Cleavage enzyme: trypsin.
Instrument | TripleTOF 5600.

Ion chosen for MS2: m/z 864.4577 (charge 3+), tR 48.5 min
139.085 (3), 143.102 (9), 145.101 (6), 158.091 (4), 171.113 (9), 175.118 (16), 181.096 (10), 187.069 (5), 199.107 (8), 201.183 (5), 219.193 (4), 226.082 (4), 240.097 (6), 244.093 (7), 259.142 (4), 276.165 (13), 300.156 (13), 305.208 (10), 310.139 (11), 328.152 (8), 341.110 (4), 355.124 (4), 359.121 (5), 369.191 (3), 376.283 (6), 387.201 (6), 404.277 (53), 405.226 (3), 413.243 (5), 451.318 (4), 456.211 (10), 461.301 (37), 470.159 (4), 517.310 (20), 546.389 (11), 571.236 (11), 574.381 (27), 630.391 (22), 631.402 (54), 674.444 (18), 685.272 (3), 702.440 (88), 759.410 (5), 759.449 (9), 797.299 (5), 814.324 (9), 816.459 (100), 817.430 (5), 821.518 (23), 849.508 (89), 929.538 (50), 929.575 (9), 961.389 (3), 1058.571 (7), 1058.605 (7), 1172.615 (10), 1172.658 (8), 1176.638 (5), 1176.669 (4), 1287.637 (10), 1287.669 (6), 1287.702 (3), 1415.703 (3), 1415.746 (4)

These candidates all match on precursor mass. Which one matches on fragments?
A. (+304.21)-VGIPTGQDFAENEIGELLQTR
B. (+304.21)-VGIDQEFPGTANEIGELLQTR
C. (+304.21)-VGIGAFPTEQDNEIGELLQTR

Answer: C
Counting the matched b and y ions gives 12 for A, 12 for B and 18 for C.

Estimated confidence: 99%
Identified fragments:
175.12 → y1
276.17 → y2
517.31 → y4
630.39 → y5
759.45 → y6
816.46 → y7
929.54 → y8
1058.57 → y9
1172.62 → y10
1287.67 → y11
1415.70 → y12
404.28 → b1
461.30 → b2
574.38 → b3
631.40 → b4
702.44 → b5
849.51 → b6
1176.67 → b9
158.09 → y1-17
259.14 → y2-17
387.20 → y3-17
1287.70 → b10-17
376.28 → a1
546.39 → a3
674.44 → a5
821.52 → a6
171.11 → internal GI
181.10 → internal PT-18
187.07 → internal GE
199.11 → internal PT
244.09 → internal QD
300.16 → internal EIG
310.14 → internal PTE-18
328.15 → internal PTE
341.11 → internal DNE-18
359.12 → internal DNE
571.24 → internal PTEQD
685.27 → internal PTEQDN
305.21 → cleaved tag